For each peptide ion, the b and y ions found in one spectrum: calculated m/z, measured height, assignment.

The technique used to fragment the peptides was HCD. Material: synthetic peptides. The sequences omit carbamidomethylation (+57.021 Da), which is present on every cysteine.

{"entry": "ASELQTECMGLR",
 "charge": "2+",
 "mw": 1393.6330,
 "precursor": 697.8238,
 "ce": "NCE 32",
 "ms2": [[159.076,17,"b2"],[175.119,13,"y1"],[288.119,37,"b3"],[288.203,3,"y2"],[345.224,17,"y3"],[401.203,11,"b4"],[476.265,9,"y4"],[497.726,3,"y8++"],[529.262,3,"b5"],[554.268,2,"y9++"],[636.296,30,"y5"],[765.338,30,"y6"],[866.386,100,"y7"],[994.444,64,"y8"],[1107.529,23,"y9"],[1236.571,4,"y10"]]}

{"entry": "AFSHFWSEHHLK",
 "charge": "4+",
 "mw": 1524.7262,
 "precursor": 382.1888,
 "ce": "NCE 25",
 "ms2": [[147.113,20,"y1"],[199.132,5,"y3++"],[219.113,8,"b2"],[260.197,12,"y2"],[267.661,13,"y4++"],[375.698,8,"y6++"],[397.256,18,"y3"],[407.537,53,"y9+++"],[436.548,100,"y10+++"],[468.738,12,"y7++"],[485.570,76,"y11+++"],[534.315,15,"y4"],[542.272,35,"y8++"],[590.272,14,"b5"],[610.802,28,"y9++"],[654.318,21,"y10++"],[663.357,9,"y5"],[750.389,25,"y6"],[936.469,9,"y7"],[1083.537,6,"y8"]]}

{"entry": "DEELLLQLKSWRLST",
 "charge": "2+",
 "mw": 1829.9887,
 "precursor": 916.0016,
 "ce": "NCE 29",
 "ms2": [[245.077,33,"b2"],[374.119,100,"b3"],[476.283,15,"y4"],[487.203,88,"b4"],[559.819,6,"y9++"],[600.288,52,"b5"],[616.362,21,"y10++"],[662.362,18,"y5"],[672.904,18,"y11++"],[713.372,27,"b6"],[729.446,18,"y12++"],[749.394,67,"y6"],[756.414,18,"b12++"],[793.967,15,"y13++"],[812.956,9,"b13++"],[841.430,12,"b7"],[856.473,12,"b14++"],[858.488,12,"y14++"],[877.489,58,"y7"],[954.514,12,"b8"],[990.573,48,"y8"],[1118.632,64,"y9"],[1169.641,3,"b10"],[1231.716,52,"y10"],[1344.800,24,"y11"],[1457.884,6,"y12"]]}

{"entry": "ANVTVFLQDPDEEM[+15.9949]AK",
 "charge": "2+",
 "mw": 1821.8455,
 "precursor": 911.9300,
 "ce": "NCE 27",
 "ms2": [[147.113,3,"y1"],[186.087,28,"b2"],[218.150,2,"y2"],[285.156,22,"b3"],[365.185,7,"y3"],[386.203,25,"b4"],[485.272,15,"b5"],[494.228,8,"y4"],[623.271,8,"y5"],[632.340,15,"b6"],[669.798,3,"y11++"],[738.297,2,"y6"],[745.424,11,"b7"],[769.856,1,"y13++"],[819.390,2,"y14++"],[835.350,88,"y7"],[873.483,4,"b8"],[950.377,45,"y8"],[988.510,2,"b9"],[1078.436,42,"y9"],[1191.520,44,"y10"],[1338.588,100,"y11"],[1437.657,19,"y12"],[1538.704,14,"y13"]]}

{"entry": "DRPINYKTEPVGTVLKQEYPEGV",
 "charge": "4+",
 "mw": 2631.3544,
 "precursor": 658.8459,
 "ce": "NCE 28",
 "ms2": [[118.086,48,"y1"],[175.108,96,"y2"],[272.135,16,"b2"],[304.150,4,"y3"],[401.203,100,"y4"],[482.272,12,"b4"],[494.764,8,"b8++"],[559.285,48,"b9++"],[564.266,20,"y5"],[596.315,12,"b5"],[607.812,16,"b10++"],[625.335,8,"y17+++"],[647.358,12,"b17+++"],[657.346,24,"b11++"],[685.857,12,"b12++"],[690.372,44,"b18+++"],[736.381,24,"b13++"],[744.727,48,"b19+++"],[759.378,20,"b6"],[785.915,44,"b14++"],[820.092,36,"b21+++"],[822.928,20,"y15++"],[839.099,8,"b22+++"],[839.783,12,"y22+++"],[842.457,48,"b15++"],[887.473,12,"b7"],[906.504,8,"b16++"],[949.463,8,"y8"],[988.521,8,"b8"],[1062.547,8,"y9"],[1116.587,8,"b19++"],[1117.564,20,"b9"]]}

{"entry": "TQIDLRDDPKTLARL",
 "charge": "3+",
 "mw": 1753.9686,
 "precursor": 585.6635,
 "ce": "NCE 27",
 "ms2": [[230.114,10,"b2"],[351.237,3,"y6++"],[359.240,2,"y3"],[399.763,100,"y7++"],[457.277,1,"y8++"],[472.324,3,"y4"],[573.372,21,"y5"],[649.383,8,"y11++"],[701.467,3,"y6"],[706.896,8,"y12++"],[763.438,18,"y13++"],[798.520,3,"y7"],[827.468,1,"y14++"],[957.464,53,"b8"]]}

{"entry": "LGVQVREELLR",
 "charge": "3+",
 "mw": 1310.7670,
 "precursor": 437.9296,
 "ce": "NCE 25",
 "ms2": [[171.113,4,"b2"],[175.119,1,"y1"],[408.240,2,"y6++"],[457.775,6,"y7++"],[521.804,19,"y8++"],[571.338,22,"y9++"],[599.849,100,"y10++"]]}

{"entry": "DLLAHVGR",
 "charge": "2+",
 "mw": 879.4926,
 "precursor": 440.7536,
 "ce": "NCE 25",
 "ms2": [[175.119,3,"y1"],[229.118,68,"b2"],[232.140,12,"y2"],[234.638,20,"y4++"],[270.156,26,"y5++"],[326.698,79,"y6++"],[331.209,21,"y3"],[342.202,31,"b3"],[383.240,21,"y7++"],[413.239,7,"b4"],[468.268,64,"y4"],[539.305,100,"y5"],[550.298,7,"b5"],[649.367,4,"b6"],[652.389,53,"y6"]]}

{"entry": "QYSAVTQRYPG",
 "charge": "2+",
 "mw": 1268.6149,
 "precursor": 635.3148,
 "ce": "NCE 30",
 "ms2": [[173.092,54,"y2"],[292.129,21,"b2"],[379.161,9,"b3"],[492.257,14,"y4"],[549.267,8,"b5"],[571.285,4,"y10++"],[620.315,26,"y5"],[721.363,100,"y6"],[820.431,41,"y7"],[891.468,28,"y8"],[934.474,7,"b8"],[978.500,95,"y9"],[1097.537,9,"b9"],[1141.564,9,"y10"]]}

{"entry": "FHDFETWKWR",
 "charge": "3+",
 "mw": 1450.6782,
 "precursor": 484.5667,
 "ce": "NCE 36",
 "ms2": [[175.119,47,"y1"],[245.150,2,"y3++"],[285.135,62,"b2"],[338.190,6,"y4++"],[361.198,84,"y2"],[388.714,7,"y5++"],[400.162,42,"b3"],[453.235,2,"y6++"],[489.293,100,"y3"],[526.769,5,"y7++"],[547.230,9,"b4"],[584.283,11,"y8++"],[652.812,4,"y9++"],[675.373,53,"y4"],[676.273,6,"b5"],[776.420,40,"y5"],[905.463,25,"y6"],[1052.531,10,"y7"],[1167.558,9,"y8"]]}

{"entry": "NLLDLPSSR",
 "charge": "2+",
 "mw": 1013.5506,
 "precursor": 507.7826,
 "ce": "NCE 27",
 "ms2": [[175.119,2,"y1"],[228.134,44,"b2"],[341.218,22,"b3"],[349.183,2,"y3"],[394.219,2,"y7++"],[446.236,43,"y4"],[450.761,1,"y8++"],[456.245,11,"b4"],[559.320,40,"y5"],[569.329,2,"b5"],[674.347,76,"y6"],[787.431,100,"y7"],[900.515,2,"y8"]]}

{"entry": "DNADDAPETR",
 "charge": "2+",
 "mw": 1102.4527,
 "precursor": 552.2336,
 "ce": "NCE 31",
 "ms2": [[175.119,7,"y1"],[230.077,87,"b2"],[276.167,17,"y2"],[301.114,17,"b3"],[405.209,4,"y3"],[416.141,5,"b4"],[502.262,100,"y4"],[531.168,3,"b5"],[573.299,64,"y5"],[602.205,2,"b6"],[688.326,61,"y6"],[803.353,69,"y7"],[874.390,50,"y8"]]}